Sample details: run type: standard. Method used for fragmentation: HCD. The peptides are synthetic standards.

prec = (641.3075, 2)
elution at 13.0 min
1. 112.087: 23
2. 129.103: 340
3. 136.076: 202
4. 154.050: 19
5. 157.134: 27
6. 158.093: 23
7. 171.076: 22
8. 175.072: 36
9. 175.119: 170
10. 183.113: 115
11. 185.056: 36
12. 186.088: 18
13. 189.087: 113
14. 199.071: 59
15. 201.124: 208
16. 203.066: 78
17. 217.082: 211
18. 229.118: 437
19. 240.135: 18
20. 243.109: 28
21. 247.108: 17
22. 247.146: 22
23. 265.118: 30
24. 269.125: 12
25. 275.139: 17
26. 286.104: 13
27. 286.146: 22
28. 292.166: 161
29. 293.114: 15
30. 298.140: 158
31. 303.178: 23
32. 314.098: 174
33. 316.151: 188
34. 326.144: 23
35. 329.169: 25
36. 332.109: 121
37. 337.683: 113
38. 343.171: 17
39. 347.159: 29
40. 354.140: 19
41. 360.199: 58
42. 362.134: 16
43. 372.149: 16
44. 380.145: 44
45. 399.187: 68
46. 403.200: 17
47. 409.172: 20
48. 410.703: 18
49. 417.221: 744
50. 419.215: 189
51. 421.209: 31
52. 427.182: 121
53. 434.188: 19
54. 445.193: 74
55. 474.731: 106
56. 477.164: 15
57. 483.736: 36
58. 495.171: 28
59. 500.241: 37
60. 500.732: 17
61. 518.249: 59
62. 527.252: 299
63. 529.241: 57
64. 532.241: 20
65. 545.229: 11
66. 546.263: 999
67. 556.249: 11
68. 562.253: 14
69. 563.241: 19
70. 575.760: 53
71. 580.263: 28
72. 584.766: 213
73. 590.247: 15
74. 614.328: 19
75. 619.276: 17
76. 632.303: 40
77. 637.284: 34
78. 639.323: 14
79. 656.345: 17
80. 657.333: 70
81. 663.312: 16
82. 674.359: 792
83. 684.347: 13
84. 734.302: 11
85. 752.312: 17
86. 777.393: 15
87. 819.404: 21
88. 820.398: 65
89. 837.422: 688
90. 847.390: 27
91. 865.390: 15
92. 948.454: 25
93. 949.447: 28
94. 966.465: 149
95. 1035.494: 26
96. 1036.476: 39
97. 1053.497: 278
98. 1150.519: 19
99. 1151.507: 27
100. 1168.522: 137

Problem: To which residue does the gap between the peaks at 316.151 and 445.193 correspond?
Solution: They sit 129.042 apart, and that matches glutamate (E) (residue mass 129.043).

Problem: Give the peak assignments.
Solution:
  175.119 y1 +R
  303.178 y2 +Q
  360.199 y3 +G
  417.221 y4 +G
  546.263 y5 +E
  674.359 y6 +K
  337.683 y6^2
  837.422 y7 +Y
  419.215 y7^2
  966.465 y8 +E
  483.736 y8^2
  1053.497 y9 +S
  527.252 y9^2
  1168.522 y10 +D
  584.766 y10^2
  229.118 b2 +LD
  316.151 b3 +S
  445.193 b4 +E
  865.390 b7 +YKE
  158.093 y1-NH3
  343.171 y3-NH3
  529.241 y5-NH3
  656.345 y6-H2O
  657.333 y6-NH3
  329.169 y6-NH3^2
  819.404 y7-H2O
  820.398 y7-NH3
  410.703 y7-NH3^2
  948.454 y8-H2O
  474.731 y8-H2O^2
  1035.494 y9-H2O
  1036.476 y9-NH3
  518.249 y9-H2O^2
  1150.519 y10-H2O
  1151.507 y10-NH3
  575.760 y10-H2O^2
  298.140 b3-H2O
  427.182 b4-H2O
  590.247 b5-H2O
  847.390 b7-H2O
  201.124 a2
  632.303 precursor-H2O^2
  175.072 int. DS-CO
  185.056 int. DS-H2O
  186.088 int. GQ
  189.087 int. SE-CO
  199.071 int. SE-H2O
  203.066 int. DS
  217.082 int. SE
  243.109 int. GGQ
  265.118 int. EY-CO
  292.166 int. YK
  293.114 int. EY
  314.098 int. DSE-H2O
  332.109 int. DSE
  362.134 int. SEY-H2O
  372.149 int. EGGQ
  380.145 int. SEY
  403.200 int. EYK-H2O
  421.209 int. EYK
  495.171 int. DSEY
  112.087 R-NH3 immonium
  136.076 Y immonium

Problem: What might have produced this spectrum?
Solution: LDSEYKEGGQR
Match confidence: almost certain
Other possibilities: none close